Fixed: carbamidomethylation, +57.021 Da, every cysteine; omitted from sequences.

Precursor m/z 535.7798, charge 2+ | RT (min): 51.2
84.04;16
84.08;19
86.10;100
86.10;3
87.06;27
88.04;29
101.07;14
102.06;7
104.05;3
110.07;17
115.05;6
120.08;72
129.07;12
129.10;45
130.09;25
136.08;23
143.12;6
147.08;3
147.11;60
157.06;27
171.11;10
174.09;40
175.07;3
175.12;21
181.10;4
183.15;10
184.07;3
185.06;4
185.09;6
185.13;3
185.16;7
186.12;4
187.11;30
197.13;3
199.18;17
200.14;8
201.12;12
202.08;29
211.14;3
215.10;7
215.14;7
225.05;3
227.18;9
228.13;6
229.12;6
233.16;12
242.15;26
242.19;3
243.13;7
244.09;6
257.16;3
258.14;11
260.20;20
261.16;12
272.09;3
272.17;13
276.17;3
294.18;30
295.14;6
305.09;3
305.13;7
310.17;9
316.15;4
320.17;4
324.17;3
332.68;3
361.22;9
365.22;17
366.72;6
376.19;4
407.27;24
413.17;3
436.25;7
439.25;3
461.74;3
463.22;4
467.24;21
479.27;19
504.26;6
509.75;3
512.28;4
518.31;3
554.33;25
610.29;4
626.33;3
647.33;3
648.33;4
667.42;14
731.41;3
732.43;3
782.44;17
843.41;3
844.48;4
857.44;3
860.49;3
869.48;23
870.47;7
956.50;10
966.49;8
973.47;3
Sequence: NSSDIFFLK
Assignment confidence: 0.99
Modified residues: none
Chemical formula: C50H75N11O15
Calculated monoisotopic mass: 1069.5444 Da
Bond coverage: 8 of 8
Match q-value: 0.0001
Taxon: Psylliodes chrysocephalus
Stretches of unproven order: none
Annotation: {"86.10": "imm L/I", "120.08": "imm F", "147.11": "y1", "129.10": "y1-H2O", "174.09": "a2", "202.08": "b2", "88.04": "imm D", "87.06": "a1", "157.06": "int. SS-H2O", "130.09": "y1-NH3", "554.33": "y4", "407.27": "y3", "869.48": "y7", "260.20": "y2", "84.08": "imm K-NH3", "782.44": "y6", "667.42": "y5", "233.16": "int. IF-CO", "261.16": "int. IF", "201.12": "int. DI-CO", "956.50": "y8", "229.12": "int. DI", "295.14": "int. FF", "316.15": "int. SDI", "185.06": "b2-NH3", "463.22": "int. SDIF", "376.19": "int. DIF", "242.19": "y2-H2O", "175.07": "int. SS", "272.09": "b3-NH3", "147.08": "int. SS-CO", "184.07": "b2-H2O"}

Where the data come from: Sample from Psylliodes chrysocephalus. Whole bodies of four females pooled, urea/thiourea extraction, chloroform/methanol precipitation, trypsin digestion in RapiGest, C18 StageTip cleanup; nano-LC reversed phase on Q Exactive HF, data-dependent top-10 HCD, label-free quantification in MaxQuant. Recorded for this sample: material: whole body, adult females (pool of 4). Protein digestion was performed with trypsin. Frag. method: HCD.